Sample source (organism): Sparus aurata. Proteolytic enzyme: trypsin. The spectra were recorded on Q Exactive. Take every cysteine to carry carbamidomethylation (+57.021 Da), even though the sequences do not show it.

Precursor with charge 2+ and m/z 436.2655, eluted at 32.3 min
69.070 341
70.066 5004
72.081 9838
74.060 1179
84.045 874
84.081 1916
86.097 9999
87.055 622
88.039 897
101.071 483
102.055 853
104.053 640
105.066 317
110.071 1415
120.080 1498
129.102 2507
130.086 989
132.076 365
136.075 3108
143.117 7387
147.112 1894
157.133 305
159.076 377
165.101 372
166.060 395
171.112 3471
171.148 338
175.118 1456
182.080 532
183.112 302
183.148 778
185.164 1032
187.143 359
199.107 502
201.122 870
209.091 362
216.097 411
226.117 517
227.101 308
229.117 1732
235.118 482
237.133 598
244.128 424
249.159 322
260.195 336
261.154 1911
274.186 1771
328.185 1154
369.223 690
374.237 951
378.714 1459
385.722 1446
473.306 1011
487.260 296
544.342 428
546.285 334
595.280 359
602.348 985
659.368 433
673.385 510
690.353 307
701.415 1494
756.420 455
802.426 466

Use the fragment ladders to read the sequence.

A neutral mass of 870.516 Da follows from the precursor at m/z 436.2655 with charge 2+.

y series from the C-terminal end, starting value H2O + H+ (19.018):
y1 147.112: +128.094 = K
y2 261.154: +114.042 = N
y3 374.237: +113.083 = L/I
y4 473.306: +99.069 = V
y5 602.348: +129.042 = E
y6 701.415: +99.067 = V
End of the y ladder to MH+: 170.11 = a mass that would fit A + V, or G + L/I

These steps get as far as <gap 170.11>VEVLNK, leaving the gaps open. Read L as L or I.

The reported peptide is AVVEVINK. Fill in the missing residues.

Gap 170.11 -> AV (170.106)
Total: 870.517 Da calculated, 870.516 Da from the precursor.

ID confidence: firm
What each peak is: [(72.08, "Imm-V"), (84.05, "Imm-E-H2O"), (84.08, "Imm-K-NH3"), (86.10, "Imm-L/I"), (87.06, "Imm-N"), (102.06, "Imm-E"), (129.10, "y1-H2O"), (130.09, "y1-NH3"), (143.12, "a2"), (147.11, "y1"), (171.11, "b2"), (201.12, "internal VE-CO"), (229.12, "internal VE"), (244.13, "y2-NH3"), (261.15, "y2"), (328.19, "internal VVE"), (374.24, "y3"), (473.31, "y4"), (602.35, "y5"), (701.42, "y6")]